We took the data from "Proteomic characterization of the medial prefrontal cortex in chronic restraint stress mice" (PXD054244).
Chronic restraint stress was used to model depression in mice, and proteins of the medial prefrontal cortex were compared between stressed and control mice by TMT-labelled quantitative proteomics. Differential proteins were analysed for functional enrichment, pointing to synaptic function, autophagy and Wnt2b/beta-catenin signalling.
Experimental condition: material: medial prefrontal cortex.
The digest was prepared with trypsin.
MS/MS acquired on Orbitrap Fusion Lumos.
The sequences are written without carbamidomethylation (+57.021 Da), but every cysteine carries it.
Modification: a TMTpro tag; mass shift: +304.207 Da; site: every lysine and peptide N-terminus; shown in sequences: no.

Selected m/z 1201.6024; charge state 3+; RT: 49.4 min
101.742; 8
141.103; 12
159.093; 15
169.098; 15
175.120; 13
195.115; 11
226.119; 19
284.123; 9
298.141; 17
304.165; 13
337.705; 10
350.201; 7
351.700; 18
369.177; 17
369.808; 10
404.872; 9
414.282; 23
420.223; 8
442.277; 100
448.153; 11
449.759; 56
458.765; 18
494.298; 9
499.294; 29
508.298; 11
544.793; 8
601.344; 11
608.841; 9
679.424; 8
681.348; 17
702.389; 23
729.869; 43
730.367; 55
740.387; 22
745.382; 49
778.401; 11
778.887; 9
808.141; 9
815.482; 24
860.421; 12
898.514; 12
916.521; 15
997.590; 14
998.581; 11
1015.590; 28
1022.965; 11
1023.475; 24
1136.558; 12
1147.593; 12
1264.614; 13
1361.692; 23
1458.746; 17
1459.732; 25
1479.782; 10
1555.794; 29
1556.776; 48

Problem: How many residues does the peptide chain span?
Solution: Its length is 28 residues.

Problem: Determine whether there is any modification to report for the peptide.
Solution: None to report.

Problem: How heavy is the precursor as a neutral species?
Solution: 3601.785 Da, calculated as (m/z − 1.00728) × 3.

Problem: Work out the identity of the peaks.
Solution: y1 at 175.120, y2 at 304.165, y6 at 745.382, y7 at 860.421, y8 at 1023.475, y9 at 1136.558, y10 at 1264.614, y11 at 1361.692, y11²⁺ at 681.348, y12 at 1458.746, y12²⁺ at 729.869, y13 at 1555.794, y13²⁺ at 778.401, b1 at 442.277, b3 at 702.389, b3²⁺ at 351.700, b4 at 815.482, b5 at 916.521, b5²⁺ at 458.765, b6 at 1015.590, b6²⁺ at 508.298, b7²⁺ at 601.344, b9 at 1479.782, b9²⁺ at 740.387, b5-H2O at 898.514, b5-H2O²⁺ at 449.759, b6-H2O at 997.590, b6-H2O²⁺ at 499.294, a1 at 414.282, int. PA-CO at 141.103, int. PA at 169.098, int. PP at 195.115, int. PQ at 226.119, int. DPA at 284.123, int. PAE at 298.141, int. PAEA at 369.177, int. PPPQ at 420.223, Imm-W at 159.093, y12²⁺ M+1 at 730.367

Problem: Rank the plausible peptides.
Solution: HPYITVWYDPAEAEAPPPQIYDAQLEER (confident, 99%)

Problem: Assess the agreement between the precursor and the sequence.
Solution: We calculate m/z 1201.5969, so the error is +4.5 ppm.

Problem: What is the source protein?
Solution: Mitogen-activated protein kinase 9 (Mapk9, Q9WTU6), residues 318 to 345.

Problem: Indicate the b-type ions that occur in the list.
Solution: b1, b3, b4, b5, b6, b7 and b9.

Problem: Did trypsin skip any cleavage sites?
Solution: No site was missed.